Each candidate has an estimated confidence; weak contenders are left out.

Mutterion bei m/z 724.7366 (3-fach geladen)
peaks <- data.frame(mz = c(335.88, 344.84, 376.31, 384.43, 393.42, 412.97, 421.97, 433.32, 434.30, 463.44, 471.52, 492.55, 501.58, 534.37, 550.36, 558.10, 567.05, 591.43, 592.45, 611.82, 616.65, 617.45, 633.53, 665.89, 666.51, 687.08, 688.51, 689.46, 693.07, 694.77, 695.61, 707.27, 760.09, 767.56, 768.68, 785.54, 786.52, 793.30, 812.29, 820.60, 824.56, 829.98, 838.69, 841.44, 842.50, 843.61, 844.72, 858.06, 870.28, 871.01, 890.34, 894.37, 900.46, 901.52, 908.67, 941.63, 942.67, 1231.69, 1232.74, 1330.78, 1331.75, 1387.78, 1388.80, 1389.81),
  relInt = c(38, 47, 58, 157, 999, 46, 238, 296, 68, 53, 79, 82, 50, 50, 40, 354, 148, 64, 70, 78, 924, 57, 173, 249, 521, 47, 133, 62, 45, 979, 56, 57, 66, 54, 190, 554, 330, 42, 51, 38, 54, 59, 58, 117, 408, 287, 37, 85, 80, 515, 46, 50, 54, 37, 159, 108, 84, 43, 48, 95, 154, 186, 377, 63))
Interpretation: (tmt)-AGM(ox)QPGLTMVVGPPGTGK(tmt)
Estimated confidence: probable, 95%
PTMs: a TMT 6/10/11-plex tag on the N-terminus, oxidation on M3 and a TMT 6/10/11-plex tag on K18
Formula: C89[13C]8H164N22[15N]2O27S2
Theoretical neutral mass: 2171.1848 Da
Precursor mass error: +1.4 ppm
Explained intensity: 64%
Protein: RNA helicase aquarius (AQR, O60306)
Species: Homo sapiens
Measured neutral mass: 2171.188 Da
Residues the ladder does not order: A1-Q4, P5-L7, T8-M9
Matched peaks: 393.42: y6++ | 694.77: b12++ | 616.65: b10++ | 785.54: y6 | 842.50: y7 | 558.10: b9-H2O++ | 786.52: y6 iso1 | 433.32: y2 | 665.89: b11++ | 421.97: y7++ | 1387.78: b12 | 633.53: b4 | 567.05: b9++ | 688.51: y5 | 941.63: y8 | 1330.78: b11 | 870.28: b16++ | 471.52: y8++ | 434.30: y2 iso1 | 591.43: y4 | 689.46: y5 iso1 | 376.31: y1 | 900.46: b7 | 824.56: y7-H2O | 767.56: y6-H2O | 534.37: y3 | 344.84: y5++ | 1231.69: b10 | 901.52: b7 iso1

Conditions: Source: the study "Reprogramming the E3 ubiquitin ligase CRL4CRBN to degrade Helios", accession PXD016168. Sample species: Homo sapiens. Sample conditions: run type: fraction series; strain: Jurkat; material: cells; health: T-cell acute lymphoblastic leukemia cell line; time: 4 hours; tmt channels: vehicle (DMSO) x3, ALV1 1 µM, ALV2 1 µM; fraction: 15. Proteins were cut into peptides with trypsin. Instrument and fragmentation method: Orbitrap Fusion Lumos, CID. Expect fragment mass errors of up to 0.5 m/z.